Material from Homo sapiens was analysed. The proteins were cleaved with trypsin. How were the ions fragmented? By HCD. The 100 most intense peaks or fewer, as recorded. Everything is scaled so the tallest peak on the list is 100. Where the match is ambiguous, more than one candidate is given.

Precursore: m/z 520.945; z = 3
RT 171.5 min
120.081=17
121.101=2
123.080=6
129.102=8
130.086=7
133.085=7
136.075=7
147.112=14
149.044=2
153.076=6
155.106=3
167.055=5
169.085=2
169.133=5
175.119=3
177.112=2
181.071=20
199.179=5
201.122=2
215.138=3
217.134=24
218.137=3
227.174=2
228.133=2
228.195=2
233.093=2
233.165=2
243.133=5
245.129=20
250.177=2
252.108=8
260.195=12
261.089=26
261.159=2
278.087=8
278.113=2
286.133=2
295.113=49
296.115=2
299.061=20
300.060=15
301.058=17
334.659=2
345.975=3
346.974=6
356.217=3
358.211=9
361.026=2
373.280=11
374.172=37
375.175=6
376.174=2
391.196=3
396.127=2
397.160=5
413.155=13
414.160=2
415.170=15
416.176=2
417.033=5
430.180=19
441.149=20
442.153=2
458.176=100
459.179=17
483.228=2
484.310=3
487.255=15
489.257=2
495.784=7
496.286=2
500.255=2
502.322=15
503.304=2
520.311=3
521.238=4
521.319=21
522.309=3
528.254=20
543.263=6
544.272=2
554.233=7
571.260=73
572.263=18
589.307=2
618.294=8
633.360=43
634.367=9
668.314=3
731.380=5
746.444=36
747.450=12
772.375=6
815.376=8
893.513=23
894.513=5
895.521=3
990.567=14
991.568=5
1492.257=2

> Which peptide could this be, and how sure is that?
- [+43.0058]-HNYLPFIMELLK (0.99)

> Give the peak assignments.
- 120.081: Imm-F
- 129.102: y1-H2O
- 130.086: y1-NH3
- 136.075: Imm-Y
- 147.112: y1
- 153.076: a1
- 181.071: b1
- 199.179: int(LL-CO)
- 215.138: int(EL-CO)
- 217.134: int(PF-CO)
- 218.137: int(PF-CO)+i
- 227.174: int(LL)
- 233.093: int(ME-CO)
- 233.165: int(FI-CO)
- 243.133: int(EL)
- 245.129: int(PF)
- 260.195: y2
- 261.089: int(ME)
- 261.159: int(FI)
- 278.087: b2-NH3
- 278.113: int(NY)
- 286.133: b4²⁺
- 295.113: b2
- 296.115: b2+i
- 334.659: b5²⁺
- 356.217: int(ELL)
- 358.211: int(LPF)
- 373.280: y3
- 374.172: int(IME)
- 375.175: int(IME)+i
- 376.174: int(IME)+2i
- 391.196: int(NYL)
- 430.180: a3
- 441.149: b3-NH3
- 442.153: b3-NH3+i
- 458.176: b3
- 459.179: b3+i
- 484.310: y4-H2O
- 487.255: int(IMEL)
- 495.784: y8²⁺
- 496.286: y8²⁺+i
- 502.322: y4
- 521.238: int(FIME)
- 543.263: a4
- 554.233: b4-NH3
- 571.260: b4
- 572.263: b4+i
- 618.294: int(PFIME)
- 633.360: y5
- 634.367: y5+i
- 668.314: b5
- 731.380: int(PFIMEL)
- 746.444: y6
- 747.450: y6+i
- 815.376: b6
- 893.513: y7
- 894.513: y7+i
- 895.521: y7+2i
- 990.567: y8
- 991.568: y8+i

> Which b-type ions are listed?
b1, b2, b3, b4, b5 and b6.

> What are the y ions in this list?
y1, y2, y3, y4, y5, y6, y7 and y8.

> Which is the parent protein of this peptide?
Ubiquitin carboxyl-terminal hydrolase isozyme L5 (UCHL5, Q9Y5K5), residues 290 to 301.

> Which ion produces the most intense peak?
m/z 458.176 corresponds to b3, i.e. the first 3 residues (HNY), charge 1+.